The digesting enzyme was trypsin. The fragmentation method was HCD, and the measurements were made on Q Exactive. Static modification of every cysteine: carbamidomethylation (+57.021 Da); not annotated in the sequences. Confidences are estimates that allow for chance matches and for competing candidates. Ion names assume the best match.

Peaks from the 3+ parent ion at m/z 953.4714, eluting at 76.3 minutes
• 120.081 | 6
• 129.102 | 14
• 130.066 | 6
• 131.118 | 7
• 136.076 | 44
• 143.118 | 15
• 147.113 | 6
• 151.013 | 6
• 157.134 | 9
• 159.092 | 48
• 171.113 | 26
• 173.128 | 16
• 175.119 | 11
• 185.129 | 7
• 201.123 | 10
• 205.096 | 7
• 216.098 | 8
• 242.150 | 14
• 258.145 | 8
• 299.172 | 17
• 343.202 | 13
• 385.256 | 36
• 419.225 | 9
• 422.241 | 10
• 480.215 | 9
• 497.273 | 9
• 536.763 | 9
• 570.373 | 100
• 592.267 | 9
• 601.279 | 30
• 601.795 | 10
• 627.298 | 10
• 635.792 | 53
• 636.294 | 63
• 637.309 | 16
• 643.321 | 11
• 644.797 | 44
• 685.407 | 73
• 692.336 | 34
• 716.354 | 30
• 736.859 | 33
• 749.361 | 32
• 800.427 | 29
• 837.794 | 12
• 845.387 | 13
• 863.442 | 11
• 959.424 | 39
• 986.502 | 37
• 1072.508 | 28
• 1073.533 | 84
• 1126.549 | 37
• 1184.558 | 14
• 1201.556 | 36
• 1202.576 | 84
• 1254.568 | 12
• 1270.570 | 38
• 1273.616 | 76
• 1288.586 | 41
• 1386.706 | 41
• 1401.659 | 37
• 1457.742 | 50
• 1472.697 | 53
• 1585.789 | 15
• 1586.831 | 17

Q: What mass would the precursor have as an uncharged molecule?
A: Subtract 1.00728 from the m/z and multiply the result by 3: 2857.392 Da.

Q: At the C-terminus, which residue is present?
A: R, arginine.

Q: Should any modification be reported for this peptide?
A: Yes, the peptide has deamidation on N20.

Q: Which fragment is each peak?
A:
- y5, 570.373
- y9, 1073.533
- y10, 1202.576
- y11, 1273.616
- y6, 685.407
- b11-17^2, 636.294
- b13, 1472.697
- b11-18^2, 635.792
- y13, 1457.742
- immonium W, 159.092
- b11^2, 644.797
- y12, 1386.706
- b11, 1288.586
- b8, 959.424
- b11-18, 1270.570
- y8, 986.502
- b12, 1401.659
- y3, 385.256
- b10, 1201.556
- b12-18^2, 692.336
- b13^2, 736.859
- b10^2, 601.279
- y7, 800.427
- b9, 1072.508
- y11^2, 637.309
- internal SI-28, 173.128
- b14, 1585.789
- y10-18, 1184.558
- y6^2, 343.202
- b7, 845.387
- y1, 175.119
- y10^2, 601.795
- internal SI, 201.123
- b10-18^2, 592.267
- b8^2, 480.215
- b9^2, 536.763
- a2, 157.134
- b2, 185.129

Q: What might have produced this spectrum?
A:
* IADRMEENLESIALAESWDN(deam)GKPIR | 99%

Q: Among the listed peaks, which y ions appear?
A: y1, y3, y5, y6, y7, y8, y9, y10, y11, y12 and y13.

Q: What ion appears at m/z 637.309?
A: m/z 637.309 is identified as y11^2, representing the last 11 residues (AESWDNGKPIR), charge 2+.